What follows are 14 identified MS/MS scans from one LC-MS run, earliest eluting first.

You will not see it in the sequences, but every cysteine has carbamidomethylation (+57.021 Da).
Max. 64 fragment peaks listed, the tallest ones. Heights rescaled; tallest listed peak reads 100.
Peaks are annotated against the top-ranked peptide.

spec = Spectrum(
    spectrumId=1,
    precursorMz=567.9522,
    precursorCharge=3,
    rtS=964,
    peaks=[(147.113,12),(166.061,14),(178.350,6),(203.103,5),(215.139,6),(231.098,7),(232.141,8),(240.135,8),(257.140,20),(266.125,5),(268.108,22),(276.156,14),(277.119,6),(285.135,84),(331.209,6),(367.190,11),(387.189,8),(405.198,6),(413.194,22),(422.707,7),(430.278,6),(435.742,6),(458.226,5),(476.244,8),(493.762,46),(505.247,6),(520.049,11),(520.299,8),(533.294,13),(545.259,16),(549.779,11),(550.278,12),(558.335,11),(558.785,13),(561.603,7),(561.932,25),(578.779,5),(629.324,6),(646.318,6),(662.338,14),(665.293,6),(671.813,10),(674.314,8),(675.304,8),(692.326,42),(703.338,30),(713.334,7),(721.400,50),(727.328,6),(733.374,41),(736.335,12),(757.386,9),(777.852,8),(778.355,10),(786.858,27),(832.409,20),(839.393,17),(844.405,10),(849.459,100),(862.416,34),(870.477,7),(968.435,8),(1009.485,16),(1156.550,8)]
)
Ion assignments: 147.113 y1, 646.318 y7, 703.338 y8, 629.324 b6, 757.386 b7, 870.477 b8, 435.742 b8²⁺, 240.135 b2-H2O
Peptide: EKGNLSQLEGGGENAAK
ID confidence: 90%
Likely also present: KTEGEFFEAEKEEK, charge 3, m/z 567.61; its peaks: 276.156 y2, 405.198 y3, 533.294 y4, 545.259 b5, 662.338 y5, 692.326 b6, 733.374 y6, 839.393 b7, 862.416 y7, 968.435 b8, 1009.485 y8, 1156.550 y9

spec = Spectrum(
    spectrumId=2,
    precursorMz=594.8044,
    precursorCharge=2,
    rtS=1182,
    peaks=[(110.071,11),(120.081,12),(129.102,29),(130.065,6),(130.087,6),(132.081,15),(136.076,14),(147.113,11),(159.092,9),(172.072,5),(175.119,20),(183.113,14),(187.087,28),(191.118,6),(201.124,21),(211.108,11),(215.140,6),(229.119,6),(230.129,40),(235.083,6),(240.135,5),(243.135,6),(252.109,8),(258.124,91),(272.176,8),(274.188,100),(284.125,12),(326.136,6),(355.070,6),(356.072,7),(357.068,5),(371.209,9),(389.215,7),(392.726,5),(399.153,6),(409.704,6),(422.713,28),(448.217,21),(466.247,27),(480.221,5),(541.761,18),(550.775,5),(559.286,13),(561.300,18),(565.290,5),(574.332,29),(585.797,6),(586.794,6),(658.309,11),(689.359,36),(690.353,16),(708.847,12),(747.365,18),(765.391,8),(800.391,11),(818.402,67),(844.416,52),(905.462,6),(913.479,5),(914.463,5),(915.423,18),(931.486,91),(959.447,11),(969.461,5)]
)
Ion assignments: 175.119 y1, 274.188 y2, 389.215 y3, 574.332 y5, 689.359 y6, 818.402 y7, 409.704 y7²⁺, 931.486 y8, 466.247 y8²⁺, 559.286 y9²⁺, 258.124 b2, 371.209 b3, 800.391 b7, 915.423 b8, 913.479 y8-H2O, 914.463 y8-NH3, 550.775 y9-NH3²⁺, 230.129 a2, 585.797 prec-H2O²⁺, 215.140 int. LE-CO, 243.135 int. LE, 159.092 W immonium
Peptide: AWLEDGKDVR
ID confidence: 99%
Likely also present: EVDPGEIGSER, charge 2, m/z 594.28; its peaks: 229.119 b2, 448.217 y4, 561.300 y5, 747.365 y7, 844.416 y8, 959.447 y9

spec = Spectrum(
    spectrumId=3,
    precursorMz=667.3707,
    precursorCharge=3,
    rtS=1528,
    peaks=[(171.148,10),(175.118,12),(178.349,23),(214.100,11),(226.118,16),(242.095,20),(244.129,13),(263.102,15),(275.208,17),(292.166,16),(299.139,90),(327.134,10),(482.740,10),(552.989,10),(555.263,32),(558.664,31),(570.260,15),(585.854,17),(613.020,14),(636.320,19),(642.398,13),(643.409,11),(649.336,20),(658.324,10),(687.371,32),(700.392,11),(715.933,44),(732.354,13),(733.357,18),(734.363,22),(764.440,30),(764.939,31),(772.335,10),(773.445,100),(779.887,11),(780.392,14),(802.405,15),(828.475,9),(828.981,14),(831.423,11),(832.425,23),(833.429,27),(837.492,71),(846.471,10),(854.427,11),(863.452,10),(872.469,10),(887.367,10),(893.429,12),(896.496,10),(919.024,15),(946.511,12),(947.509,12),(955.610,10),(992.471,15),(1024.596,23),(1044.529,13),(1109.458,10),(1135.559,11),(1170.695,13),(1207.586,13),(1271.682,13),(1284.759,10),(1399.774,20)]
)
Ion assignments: 275.208 y2, 643.409 y6, 955.610 y9, 1170.695 y11, 585.854 y11²⁺, 642.398 y12²⁺, 715.933 y13²⁺, 773.445 y14²⁺, 837.492 y15²⁺, 558.664 y15³⁺, 919.024 y16²⁺, 613.020 y16³⁺, 327.134 b2, 570.260 b4, 863.452 b15²⁺, 764.440 y14-H2O²⁺, 764.939 y14-NH3²⁺, 828.475 y15-H2O²⁺, 828.981 y15-NH3²⁺, 299.139 a2, 244.129 int. KD, 263.102 int. DF, 292.166 int. YK
Peptide: YYKDFLSQGVRPSALKK
ID confidence: 99%

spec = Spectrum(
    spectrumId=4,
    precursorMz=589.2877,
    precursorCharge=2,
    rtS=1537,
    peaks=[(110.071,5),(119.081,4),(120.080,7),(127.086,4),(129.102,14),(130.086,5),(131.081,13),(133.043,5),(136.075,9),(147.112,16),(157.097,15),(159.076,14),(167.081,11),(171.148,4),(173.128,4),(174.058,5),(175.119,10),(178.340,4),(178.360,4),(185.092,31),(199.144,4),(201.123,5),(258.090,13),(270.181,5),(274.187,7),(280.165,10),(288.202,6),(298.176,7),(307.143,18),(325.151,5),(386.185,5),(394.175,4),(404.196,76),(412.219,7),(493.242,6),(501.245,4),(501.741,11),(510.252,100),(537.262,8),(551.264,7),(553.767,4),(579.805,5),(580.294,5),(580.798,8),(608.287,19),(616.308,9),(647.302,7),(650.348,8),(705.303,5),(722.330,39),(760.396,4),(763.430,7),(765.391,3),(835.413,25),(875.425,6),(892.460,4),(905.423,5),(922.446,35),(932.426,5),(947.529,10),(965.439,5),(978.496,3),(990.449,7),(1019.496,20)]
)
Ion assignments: 147.112 y1, 307.143 y2, 404.196 y3, 551.264 y4, 608.287 y5, 722.330 y6, 835.413 y7, 922.446 y8, 1019.496 y9, 510.252 y9²⁺, 553.767 y10²⁺, 159.076 b2, 129.102 y1-H2O, 130.086 y1-NH3, 386.185 y3-H2O, 705.303 y6-NH3, 905.423 y8-NH3, 501.245 y9-H2O²⁺, 501.741 y9-NH3²⁺, 325.151 b4-H2O, 131.081 a2, 157.097 int. SP-CO, 167.081 int. SP-H2O, 173.128 int. SI-CO, 185.092 int. SP, 201.123 int. SI, 258.090 int. PC, 280.165 int. PSI-H2O, 298.176 int. PSI, 412.219 int. PSIN, 616.308 int. PSINGF, 120.080 F immonium, 133.043 C(cam) immonium
Peptide: ASPSINGFPCK
ID confidence: 99%

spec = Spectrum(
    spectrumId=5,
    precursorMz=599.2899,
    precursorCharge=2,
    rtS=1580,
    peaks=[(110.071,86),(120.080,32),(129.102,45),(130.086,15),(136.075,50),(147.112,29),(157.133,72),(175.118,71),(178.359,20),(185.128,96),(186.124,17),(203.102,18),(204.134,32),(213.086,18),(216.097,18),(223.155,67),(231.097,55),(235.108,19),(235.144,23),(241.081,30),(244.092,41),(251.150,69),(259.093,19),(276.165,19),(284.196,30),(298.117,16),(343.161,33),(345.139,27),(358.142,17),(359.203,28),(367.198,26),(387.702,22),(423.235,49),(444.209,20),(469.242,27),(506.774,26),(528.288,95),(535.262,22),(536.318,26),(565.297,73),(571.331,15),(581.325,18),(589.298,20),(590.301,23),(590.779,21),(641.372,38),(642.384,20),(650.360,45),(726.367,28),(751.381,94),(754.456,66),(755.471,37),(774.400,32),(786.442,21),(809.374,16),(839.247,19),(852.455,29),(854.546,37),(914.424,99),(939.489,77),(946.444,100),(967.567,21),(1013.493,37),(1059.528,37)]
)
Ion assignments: 175.118 y1, 276.165 y2, 423.235 y3, 536.318 y4, 650.360 y5, 852.455 y7, 939.489 y8, 259.093 b2, 367.198 y6-H2O²⁺, 241.081 b2-H2O, 231.097 a2, 590.779 prec-NH3²⁺, 120.080 F immonium
Peptide: EESTTNLFTR
ID confidence: 99%
Likely also present: ALVYGEPTYGK, charge 2, m/z 599.31; its peaks: 147.112 y1, 185.128 b2, 204.134 y2, 284.196 b3, 565.297 y5, 914.424 y8, 1013.493 y9

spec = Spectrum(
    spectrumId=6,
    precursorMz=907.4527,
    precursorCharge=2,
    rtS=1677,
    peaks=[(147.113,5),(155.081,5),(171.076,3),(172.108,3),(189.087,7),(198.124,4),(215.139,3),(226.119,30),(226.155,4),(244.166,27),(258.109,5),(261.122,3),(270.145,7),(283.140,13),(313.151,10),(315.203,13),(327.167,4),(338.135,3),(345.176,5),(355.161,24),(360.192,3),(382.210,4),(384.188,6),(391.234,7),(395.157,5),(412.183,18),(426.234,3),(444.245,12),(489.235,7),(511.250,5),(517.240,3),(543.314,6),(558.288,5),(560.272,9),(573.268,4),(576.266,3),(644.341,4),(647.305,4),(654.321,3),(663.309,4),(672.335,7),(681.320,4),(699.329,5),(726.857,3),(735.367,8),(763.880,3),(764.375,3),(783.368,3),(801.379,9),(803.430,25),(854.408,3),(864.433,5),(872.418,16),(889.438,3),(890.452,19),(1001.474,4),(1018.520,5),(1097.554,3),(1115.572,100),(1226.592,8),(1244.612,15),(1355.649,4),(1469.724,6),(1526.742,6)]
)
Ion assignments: 147.113 y1, 244.166 y2, 315.203 y3, 444.245 y4, 543.314 y5, 803.430 y7, 890.452 y8, 1018.520 y9, 1115.572 y10, 558.288 y10²⁺, 1244.612 y11, 1469.724 y13, 735.367 y13²⁺, 1526.742 y14, 763.880 y14²⁺, 189.087 b2, 345.176 b4, 699.329 b7, 226.155 y2-H2O, 426.234 y4-H2O, 1097.554 y10-H2O, 1355.649 y12-NH3, 726.857 y13-NH3²⁺, 171.076 b2-H2O, 270.145 b3-H2O, 327.167 b4-H2O, 681.320 b7-H2O, 155.081 int. GP, 198.124 int. PQ-CO, 226.119 int. PQ, 258.109 int. QE, 261.122 int. PY, 283.140 int. GPQ, 313.151 int. PQS, 355.161 int. PQE, 360.192 int. PYV, 382.210 int. VGPQ, 412.183 int. GPQE, 489.235 int. PYVE, 560.272 int. PYVEA, 573.268 int. PQSPY, 672.335 int. PQSPYV, 764.375 y14²⁺ M+1
Peptide: STVGPQEPQSPYVEAPK
ID confidence: 99%

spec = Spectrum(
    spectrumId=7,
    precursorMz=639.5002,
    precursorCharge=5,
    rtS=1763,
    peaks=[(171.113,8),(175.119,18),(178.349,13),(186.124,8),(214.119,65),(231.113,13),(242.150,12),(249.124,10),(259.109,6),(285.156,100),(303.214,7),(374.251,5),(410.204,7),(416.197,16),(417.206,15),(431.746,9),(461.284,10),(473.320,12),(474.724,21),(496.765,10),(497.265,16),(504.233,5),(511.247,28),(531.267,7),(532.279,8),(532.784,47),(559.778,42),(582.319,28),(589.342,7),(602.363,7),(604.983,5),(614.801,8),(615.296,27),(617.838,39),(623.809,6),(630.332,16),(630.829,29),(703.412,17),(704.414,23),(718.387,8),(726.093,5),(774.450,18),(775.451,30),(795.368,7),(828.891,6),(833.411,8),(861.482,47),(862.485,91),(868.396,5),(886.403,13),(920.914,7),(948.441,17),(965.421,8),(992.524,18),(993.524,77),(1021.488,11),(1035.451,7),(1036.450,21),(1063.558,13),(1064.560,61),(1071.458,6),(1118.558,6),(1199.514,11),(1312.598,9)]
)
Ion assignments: 175.119 y1, 303.214 y2, 374.251 y3, 461.284 y4, 589.342 y5, 718.387 y6, 833.411 y7, 417.206 y7²⁺, 948.441 y8, 474.724 y8²⁺, 531.267 y9²⁺, 1118.558 y10, 559.778 y10²⁺, 623.809 y11²⁺, 868.396 y16²⁺, 614.801 y11-H2O²⁺, 615.296 y11-NH3²⁺, 259.109 b2-H2O, 1071.458 b10-H2O, 1199.514 b11-H2O, 1312.598 b12-H2O, 828.891 b15-H2O²⁺, 886.403 b16-H2O²⁺, 249.124 a2
Peptide: EFEAAHAGFEQLKTDDSAQGLDDEQSAKR
ID confidence: 90%

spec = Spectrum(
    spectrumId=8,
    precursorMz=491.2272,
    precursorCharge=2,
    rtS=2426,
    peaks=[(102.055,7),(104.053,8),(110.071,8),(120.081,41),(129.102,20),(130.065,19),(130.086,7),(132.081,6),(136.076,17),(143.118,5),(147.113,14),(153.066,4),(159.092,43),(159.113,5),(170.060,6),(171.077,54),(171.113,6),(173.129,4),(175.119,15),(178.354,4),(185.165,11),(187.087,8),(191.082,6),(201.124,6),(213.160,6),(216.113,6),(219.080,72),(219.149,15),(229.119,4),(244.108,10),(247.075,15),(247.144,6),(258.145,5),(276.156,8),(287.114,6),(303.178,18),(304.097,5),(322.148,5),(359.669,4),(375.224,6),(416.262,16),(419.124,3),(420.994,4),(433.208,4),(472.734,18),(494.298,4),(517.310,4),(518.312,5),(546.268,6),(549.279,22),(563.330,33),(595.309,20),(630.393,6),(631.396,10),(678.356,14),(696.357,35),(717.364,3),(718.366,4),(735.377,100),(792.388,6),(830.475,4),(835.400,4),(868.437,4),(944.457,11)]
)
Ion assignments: 175.119 y1, 303.178 y3, 416.262 y4, 563.330 y5, 678.356 y6, 735.377 y7, 247.075 b2, 304.097 b3, 419.124 b4, 717.364 y7-H2O, 219.080 a2, 143.118 int. LG-CO, 171.113 int. LG, 433.208 int. GDFL, 104.053 M immonium, 120.081 F immonium
Peptide: DMGDFLGAR
ID confidence: 99%

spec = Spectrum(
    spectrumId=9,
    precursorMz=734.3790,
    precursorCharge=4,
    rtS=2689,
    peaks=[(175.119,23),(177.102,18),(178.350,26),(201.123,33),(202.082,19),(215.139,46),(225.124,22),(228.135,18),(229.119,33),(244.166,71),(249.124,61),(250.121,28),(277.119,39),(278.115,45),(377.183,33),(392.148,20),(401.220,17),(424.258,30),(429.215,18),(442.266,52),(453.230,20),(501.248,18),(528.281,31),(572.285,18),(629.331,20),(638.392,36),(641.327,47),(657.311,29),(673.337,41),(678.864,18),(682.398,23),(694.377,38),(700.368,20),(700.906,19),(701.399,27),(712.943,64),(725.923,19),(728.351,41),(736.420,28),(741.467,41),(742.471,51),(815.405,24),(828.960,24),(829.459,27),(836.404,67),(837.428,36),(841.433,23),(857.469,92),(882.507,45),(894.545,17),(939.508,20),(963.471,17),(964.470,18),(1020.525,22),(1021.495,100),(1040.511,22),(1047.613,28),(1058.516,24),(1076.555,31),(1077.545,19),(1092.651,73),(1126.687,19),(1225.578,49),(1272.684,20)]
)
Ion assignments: 244.166 y2, 442.266 y4, 638.392 y6, 700.906 y13²⁺, 736.420 y14²⁺, 828.960 y17²⁺, 857.469 y18²⁺, 453.230 b4, 694.377 b6, 429.215 b7²⁺, 1058.516 b9, 424.258 y4-H2O, 1040.511 b9-H2O, 278.115 int. YGG, 829.459 y17²⁺ M+1
Peptide: LMHALQYNSYGGGAAGLEHVQVPVPTPK
ID confidence: 90%

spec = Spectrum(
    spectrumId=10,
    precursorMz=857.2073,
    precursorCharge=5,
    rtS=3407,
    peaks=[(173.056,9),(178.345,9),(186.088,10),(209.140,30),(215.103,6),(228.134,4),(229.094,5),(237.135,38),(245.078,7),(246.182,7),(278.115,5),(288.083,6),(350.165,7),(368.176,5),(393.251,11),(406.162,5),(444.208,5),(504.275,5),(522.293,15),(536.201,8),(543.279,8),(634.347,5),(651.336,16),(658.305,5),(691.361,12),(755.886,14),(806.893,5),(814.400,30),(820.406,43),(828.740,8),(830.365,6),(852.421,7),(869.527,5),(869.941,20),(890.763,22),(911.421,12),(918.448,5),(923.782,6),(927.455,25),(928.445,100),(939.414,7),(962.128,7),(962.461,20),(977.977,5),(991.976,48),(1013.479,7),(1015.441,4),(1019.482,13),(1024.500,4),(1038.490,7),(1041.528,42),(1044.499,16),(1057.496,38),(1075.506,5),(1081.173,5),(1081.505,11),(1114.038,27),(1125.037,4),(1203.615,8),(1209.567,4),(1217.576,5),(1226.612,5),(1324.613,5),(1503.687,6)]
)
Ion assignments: 246.182 y2, 393.251 y3, 522.293 y4, 651.336 y5, 814.400 y6, 928.445 y7, 1041.528 y8, 1226.612 y10, 806.893 y14²⁺, 237.135 b2, 368.176 b3, 977.977 b17²⁺, 828.740 b21³⁺, 852.421 b22³⁺, 890.763 b23³⁺, 923.782 b24³⁺, 962.128 b25³⁺, 1019.482 b27³⁺, 1038.490 b28³⁺, 1081.173 b29³⁺, 504.275 y4-H2O, 911.421 y7-NH3, 1024.500 y8-NH3, 1209.567 y10-NH3, 1324.613 y11-NH3, 350.165 b3-H2O, 209.140 a2, 173.056 int. DG, 186.088 int. GQ, 215.103 int. DV, 228.134 int. NL, 245.078 int. DE, 278.115 int. NY, 288.083 int. DGD, 406.162 int. EEF, 536.201 int. NYEE, 962.461 b25³⁺ M+1, 1081.505 b29³⁺ M+1
Peptide: HVMTNLGEKLTDEEVEEMIREADVDGDGQINYEEFVK
ID confidence: 90%

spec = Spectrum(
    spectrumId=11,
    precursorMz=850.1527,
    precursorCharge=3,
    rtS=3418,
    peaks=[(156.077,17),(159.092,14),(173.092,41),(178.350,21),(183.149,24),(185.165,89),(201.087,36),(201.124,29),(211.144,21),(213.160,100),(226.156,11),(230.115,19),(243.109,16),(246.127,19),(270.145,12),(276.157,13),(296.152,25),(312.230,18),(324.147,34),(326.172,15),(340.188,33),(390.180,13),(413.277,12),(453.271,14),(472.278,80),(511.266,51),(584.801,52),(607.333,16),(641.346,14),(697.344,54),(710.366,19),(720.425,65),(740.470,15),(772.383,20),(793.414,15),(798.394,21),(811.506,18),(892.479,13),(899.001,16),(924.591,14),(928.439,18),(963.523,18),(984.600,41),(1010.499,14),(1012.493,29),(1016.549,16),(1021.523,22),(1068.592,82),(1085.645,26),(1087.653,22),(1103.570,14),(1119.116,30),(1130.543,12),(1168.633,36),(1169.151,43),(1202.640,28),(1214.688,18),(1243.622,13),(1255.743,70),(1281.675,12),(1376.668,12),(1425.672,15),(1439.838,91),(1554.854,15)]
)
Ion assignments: 984.600 y8, 1085.645 y9, 1214.688 y10, 1439.838 y12, 720.425 y12²⁺, 1554.854 y13, 899.001 y15²⁺, 963.523 y16²⁺, 1068.592 y18²⁺, 1119.116 y19²⁺, 213.160 b2, 312.230 b3, 413.277 b4, 226.156 y2-H2O, 185.165 a2, 340.188 int. PLE, 453.271 int. PLEL, 697.344 int. PLELED
Peptide: VLVTPLELEDPKETPLNLFRPK
ID confidence: 90%
Likely also present: RAEHIWVEFLSSLN, charge 2, m/z 850.94; its peaks: 607.333 b5, 793.414 b6, 892.479 b7, 1021.523 b8, 1281.675 b10

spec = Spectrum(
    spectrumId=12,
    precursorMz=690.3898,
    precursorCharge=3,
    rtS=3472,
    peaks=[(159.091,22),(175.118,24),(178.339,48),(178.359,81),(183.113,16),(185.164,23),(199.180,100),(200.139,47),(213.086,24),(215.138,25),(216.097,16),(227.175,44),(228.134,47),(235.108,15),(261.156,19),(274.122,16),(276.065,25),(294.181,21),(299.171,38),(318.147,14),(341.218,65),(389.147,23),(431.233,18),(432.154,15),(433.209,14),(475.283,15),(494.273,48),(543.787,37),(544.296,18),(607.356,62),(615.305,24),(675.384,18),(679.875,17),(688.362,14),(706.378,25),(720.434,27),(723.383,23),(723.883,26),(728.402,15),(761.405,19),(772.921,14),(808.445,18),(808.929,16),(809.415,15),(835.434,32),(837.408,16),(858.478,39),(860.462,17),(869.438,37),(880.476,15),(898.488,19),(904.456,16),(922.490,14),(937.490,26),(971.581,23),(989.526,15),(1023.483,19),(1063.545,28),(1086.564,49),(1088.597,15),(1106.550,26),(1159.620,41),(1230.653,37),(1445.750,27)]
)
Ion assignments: 294.181 y2, 858.478 y7, 971.581 y8, 1159.620 y10, 1230.653 y11, 679.875 y13²⁺, 1445.750 y14, 723.383 y14²⁺, 772.921 y15²⁺, 808.445 y16²⁺, 227.175 b2, 341.218 b3, 199.180 a2, 216.097 int. SGA, 299.171 int. NIA, 723.883 y14²⁺ M+1
Peptide: LINIAVSGAAGMISNHLLFK
ID confidence: 99%

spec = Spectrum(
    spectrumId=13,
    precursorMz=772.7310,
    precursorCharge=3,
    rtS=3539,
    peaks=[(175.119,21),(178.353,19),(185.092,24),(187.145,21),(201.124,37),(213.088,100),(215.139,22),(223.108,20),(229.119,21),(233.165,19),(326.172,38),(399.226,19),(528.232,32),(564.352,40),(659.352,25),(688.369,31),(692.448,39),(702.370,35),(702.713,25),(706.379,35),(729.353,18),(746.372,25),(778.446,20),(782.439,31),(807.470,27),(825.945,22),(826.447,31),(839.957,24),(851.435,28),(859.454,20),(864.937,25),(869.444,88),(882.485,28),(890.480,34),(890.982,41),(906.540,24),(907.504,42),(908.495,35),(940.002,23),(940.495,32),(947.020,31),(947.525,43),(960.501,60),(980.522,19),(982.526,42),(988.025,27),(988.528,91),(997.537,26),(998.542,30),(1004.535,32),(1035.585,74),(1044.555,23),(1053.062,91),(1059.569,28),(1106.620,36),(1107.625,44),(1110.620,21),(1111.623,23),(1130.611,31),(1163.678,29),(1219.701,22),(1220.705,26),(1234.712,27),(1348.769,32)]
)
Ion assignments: 746.372 y6, 859.454 y7, 960.501 y8, 1059.569 y9, 1130.611 y10
Peptide: ECVSLLLENGAAVTLQNLDEK
ID confidence: 90%

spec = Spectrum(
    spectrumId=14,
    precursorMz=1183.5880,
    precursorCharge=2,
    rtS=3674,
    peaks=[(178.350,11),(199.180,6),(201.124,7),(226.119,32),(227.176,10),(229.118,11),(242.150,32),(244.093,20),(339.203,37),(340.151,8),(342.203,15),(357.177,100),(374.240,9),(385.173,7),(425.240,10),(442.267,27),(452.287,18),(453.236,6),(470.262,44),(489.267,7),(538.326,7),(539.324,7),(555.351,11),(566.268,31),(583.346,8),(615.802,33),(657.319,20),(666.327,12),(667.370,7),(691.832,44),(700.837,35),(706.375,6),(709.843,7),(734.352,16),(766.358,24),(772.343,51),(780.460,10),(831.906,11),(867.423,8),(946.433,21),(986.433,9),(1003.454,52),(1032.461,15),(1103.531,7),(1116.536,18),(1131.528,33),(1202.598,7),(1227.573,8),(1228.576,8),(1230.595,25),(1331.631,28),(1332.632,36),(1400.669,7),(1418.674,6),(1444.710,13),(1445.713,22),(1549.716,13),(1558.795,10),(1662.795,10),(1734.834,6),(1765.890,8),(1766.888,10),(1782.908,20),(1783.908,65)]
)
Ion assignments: 657.319 b6, 772.343 b7, 1032.461 b9, 1131.528 b10, 1230.595 b11, 615.802 b11²⁺, 666.327 b12²⁺, 1418.674 b13, 709.843 b13²⁺, 1549.716 b14, 1662.795 b15, 831.906 b15²⁺, 867.423 b16²⁺, 1400.669 b13-H2O, 700.837 b13-H2O²⁺, 766.358 b14-H2O²⁺, 1103.531 a10, 1202.598 a11
Peptide: RPASNMDPYVVTSMIAETTILG
ID confidence: 90%
Likely also present: LQDILPQIISQLGPDNMDNLK, charge 2, m/z 1183.12; its peaks: 242.150 b2, 357.177 b3, 374.240 y3, 470.262 b4, 489.267 y4, 583.346 b5, 734.352 y6, 946.433 y8, 1003.454 y9, 1116.536 y10, 1331.631 y12, 1444.710 y13, 1782.908 y16

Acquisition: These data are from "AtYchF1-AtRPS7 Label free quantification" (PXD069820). The origin of the sample is Arabidopsis thaliana. Label-free proteomics of Arabidopsis seedlings overexpressing AtYchF1 or AtRPS7 in their respective knockdown mutant backgrounds. Lines expressing interaction-deficient mutant forms are included to assess the functional significance of the YchF1–RPS7 interaction, with Columbia wild type as a control. Conditions of this sample: material: whole seedlings; time: 11 days old. Protease for the digest: trypsin. Precursors were fragmented using HCD; instrument: Orbitrap Fusion Lumos.